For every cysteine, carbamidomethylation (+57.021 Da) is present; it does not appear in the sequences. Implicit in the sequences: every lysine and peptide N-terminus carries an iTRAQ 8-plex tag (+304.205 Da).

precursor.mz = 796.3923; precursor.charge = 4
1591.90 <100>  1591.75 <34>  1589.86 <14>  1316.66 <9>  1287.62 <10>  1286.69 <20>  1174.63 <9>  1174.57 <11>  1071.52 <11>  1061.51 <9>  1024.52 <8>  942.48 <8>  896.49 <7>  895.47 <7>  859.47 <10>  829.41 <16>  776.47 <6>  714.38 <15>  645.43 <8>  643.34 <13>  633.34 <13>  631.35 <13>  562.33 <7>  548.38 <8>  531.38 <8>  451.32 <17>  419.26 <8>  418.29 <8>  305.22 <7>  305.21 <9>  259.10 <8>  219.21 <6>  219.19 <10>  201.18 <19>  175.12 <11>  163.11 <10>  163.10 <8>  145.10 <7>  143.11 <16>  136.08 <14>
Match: NVDYVEGSGEDAGLGVSSAELDAPLEER 90%
Molecular formula: C127[13C]7H212N35[15N]O53; Intensity explained: 31%; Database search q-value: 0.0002; Stretches of unproven order: V2-D3, Y4-V5, G7-A19, P24-E27
Peak assignments:
1591.90 <100>[none]  1591.75 <34>[prec++]  1589.86 <14>[none]  1316.66 <9>[none]  1287.62 <10>[none]  1286.69 <20>[none]  1174.63 <9>[none]  1174.57 <11>[none]  1071.52 <11>[y9]  1061.51 <9>[prec+++]  1024.52 <8>[b6]  942.48 <8>[y8]  896.49 <7>[none]  895.47 <7>[b5]  859.47 <10>[none]  829.41 <16>[y7]  776.47 <6>[none]  714.38 <15>[y6]  645.43 <8>[none]  643.34 <13>[y5]  633.34 <13>[b3]  631.35 <13>[none]  562.33 <7>[none]  548.38 <8>[none]  531.38 <8>[none]  451.32 <17>[none]  419.26 <8>[b1]  418.29 <8>[none]  305.22 <7>[none]  305.21 <9>[none]  259.10 <8>[none]  219.21 <6>[none]  219.19 <10>[none]  201.18 <19>[none]  175.12 <11>[y1]  163.11 <10>[none]  163.10 <8>[none]  145.10 <7>[none]  143.11 <16>[none]  136.08 <14>[immonium Y]

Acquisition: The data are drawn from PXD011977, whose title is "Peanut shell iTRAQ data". This one is from Arachis hypogaea. Recorded for this sample: run type: fraction series; material: shell; extract: high-pH reversed-phase peptide fraction; itraq channels: mixed treatment conditions. Digest: trypsin. Spectrometer: TripleTOF 5600.